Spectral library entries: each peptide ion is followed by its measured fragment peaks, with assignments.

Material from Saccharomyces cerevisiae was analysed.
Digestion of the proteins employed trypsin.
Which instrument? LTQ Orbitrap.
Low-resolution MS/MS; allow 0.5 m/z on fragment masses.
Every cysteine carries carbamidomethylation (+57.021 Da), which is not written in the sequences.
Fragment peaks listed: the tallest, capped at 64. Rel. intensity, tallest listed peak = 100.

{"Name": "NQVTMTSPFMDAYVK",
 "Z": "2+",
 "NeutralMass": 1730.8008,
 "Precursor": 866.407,
 "productMz": [342.18, 425.34, 443.33, 541.34, 542.50, 556.30, 557.34, 574.38, 595.57, 640.35, 641.30, 645.28, 657.33, 658.33, 675.33, 709.40, 713.58, 726.39, 727.33, 735.50, 744.23, 745.30, 762.23, 767.81, 773.14, 773.82, 777.41, 778.65, 808.41, 835.98, 839.85, 840.56, 848.41, 849.19, 854.04, 857.50, 970.46, 971.60, 1004.99, 1057.45, 1058.55, 1091.71, 1158.64, 1159.95, 1160.96, 1178.75, 1189.82, 1190.75, 1271.50, 1288.96, 1289.69, 1290.77, 1306.69, 1323.66, 1372.48, 1390.64, 1391.75, 1471.61, 1485.89, 1489.61, 1490.73, 1567.61, 1585.64, 1586.56],
 "height": [23, 8, 9, 17, 8, 18, 7, 7, 11, 11, 7, 6, 16, 13, 24, 6, 8, 14, 9, 8, 26, 12, 19, 21, 9, 50, 8, 6, 8, 6, 8, 5, 43, 44, 20, 17, 100, 12, 5, 99, 13, 6, 98, 44, 10, 13, 13, 18, 6, 12, 37, 7, 6, 6, 13, 95, 20, 7, 6, 44, 6, 7, 18, 6],
 "ann": ["b3", "b4-H2O", "b4", "", "", "b5-H2O", "", "b5", "", "", "", "y11(2+)", "b6-H2O", "", "b6", "y6-NH3", "", "y6", "", "", "b7-H2O", "", "b7", "", "", "", "", "", "", "", "", "", "", "", "", "precursor-H2O(2+)", "y8", "y8 isotope", "", "y9", "y9 isotope", "", "y10", "", "", "", "", "", "y11-H2O", "", "y11", "y11 isotope", "b12-NH3", "b12", "", "y12", "y12 isotope", "y13-H2O", "", "y13", "y13 isotope", "b14-H2O", "b14", "b14 isotope"]}
Probability correct: 99%

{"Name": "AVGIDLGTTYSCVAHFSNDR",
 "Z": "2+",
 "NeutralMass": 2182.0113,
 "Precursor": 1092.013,
 "productMz": [491.30, 611.46, 638.41, 639.38, 709.40, 757.48, 758.47, 775.32, 776.48, 779.54, 808.08, 828.55, 829.66, 846.51, 847.53, 855.46, 856.20, 857.51, 864.70, 875.54, 913.18, 922.05, 929.54, 945.65, 946.58, 955.40, 973.45, 998.02, 998.73, 1007.11, 1007.75, 1018.59, 1056.83, 1060.90, 1070.27, 1073.44, 1074.09, 1074.79, 1083.04, 1174.46, 1175.40, 1192.55, 1193.59, 1355.67, 1356.73, 1390.56, 1456.67, 1457.80, 1527.89, 1528.91, 1545.64, 1546.84, 1557.73, 1558.77, 1596.67, 1597.78, 1614.71, 1615.94, 1692.75, 1693.91, 1727.88, 1728.82, 1842.95, 1844.06],
 "height": [25, 5, 50, 8, 5, 6, 6, 70, 21, 5, 13, 5, 8, 71, 17, 18, 21, 11, 100, 10, 8, 16, 6, 15, 22, 7, 8, 7, 9, 34, 14, 8, 8, 6, 7, 8, 28, 68, 5, 7, 7, 68, 23, 47, 23, 6, 39, 18, 6, 5, 40, 21, 20, 10, 8, 7, 48, 25, 36, 19, 11, 7, 14, 6],
 "ann": ["y4", "", "y5", "y5 isotope", "b8-H2O", "y6-H2O", "y6-NH3", "y6", "y6 isotope", "y13(2+)", "y14(2+)", "b9", "", "y7", "y7 isotope", "y15-H2O(2+)", "", "", "y15(2+)", "", "y16-H2O(2+)", "y16(2+)", "", "y8", "", "", "b10-H2O", "y18-H2O(2+)", "", "y18(2+)", "", "", "y19(2+)", "", "", "", "", "", "precursor-H2O(2+)", "y10-H2O", "", "y10", "y10 isotope", "y11", "y11 isotope", "b14-H2O", "y12", "y12 isotope", "b15-H2O", "b15-H2O isotope", "b15", "", "y13", "y13 isotope", "y14-H2O", "", "y14", "", "b16", "b16 isotope", "y15", "y15 isotope", "y16", "y16 isotope"]}
Probability correct: 99%